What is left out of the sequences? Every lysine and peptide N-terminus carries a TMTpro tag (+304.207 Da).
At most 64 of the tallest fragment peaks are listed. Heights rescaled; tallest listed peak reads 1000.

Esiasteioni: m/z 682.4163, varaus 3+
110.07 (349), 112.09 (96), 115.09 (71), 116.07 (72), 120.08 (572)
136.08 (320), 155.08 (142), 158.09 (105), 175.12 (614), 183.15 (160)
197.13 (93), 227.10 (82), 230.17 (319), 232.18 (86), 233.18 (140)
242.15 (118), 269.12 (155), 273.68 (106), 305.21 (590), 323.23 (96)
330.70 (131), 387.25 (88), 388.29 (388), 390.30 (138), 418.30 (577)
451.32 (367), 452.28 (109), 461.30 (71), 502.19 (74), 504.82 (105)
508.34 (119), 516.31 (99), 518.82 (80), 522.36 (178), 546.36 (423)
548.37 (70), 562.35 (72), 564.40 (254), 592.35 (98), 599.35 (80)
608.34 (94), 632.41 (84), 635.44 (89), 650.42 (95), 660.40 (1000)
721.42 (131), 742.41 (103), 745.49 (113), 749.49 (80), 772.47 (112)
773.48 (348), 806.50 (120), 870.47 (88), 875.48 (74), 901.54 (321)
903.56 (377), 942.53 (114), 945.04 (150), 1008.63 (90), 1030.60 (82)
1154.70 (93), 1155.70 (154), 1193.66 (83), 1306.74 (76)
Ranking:
- LQNLQLQPGNAKL	very strong, 99%
PTMs: only the fixed ones | Elemental formula: C79[13C]14H159N21[15N]4O25 | Theoretical neutral mass: 2044.2290 Da | Intensity explained: 42% | Cleavages seen: 11 of 12 | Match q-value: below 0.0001 | Source protein: Sterol carrier protein 2 (SCP2, P22307) | Position in protein: 535-547
Peak labels:
PGN internal: 269.12
whole tag: 305.21
a1: 390.30
b1: 418.30
y6++: 452.28
y7++: 516.31
b2: 546.36
y2: 564.40
a3: 632.41
y3: 635.44
b3: 660.40
a4: 745.49
y4: 749.49
PGNAK internal: 772.47
b4: 773.48
y5: 806.50
b5: 901.54
y6: 903.56

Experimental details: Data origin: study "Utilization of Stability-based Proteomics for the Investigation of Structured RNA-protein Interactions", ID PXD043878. Taxon: Homo sapiens. Sample conditions: strain: LNCaP; material: nuclear lysate. Proteolysis was carried out with trypsin. Mass spectrometer: Orbitrap Exploris 480. Fragmentation method: HCD.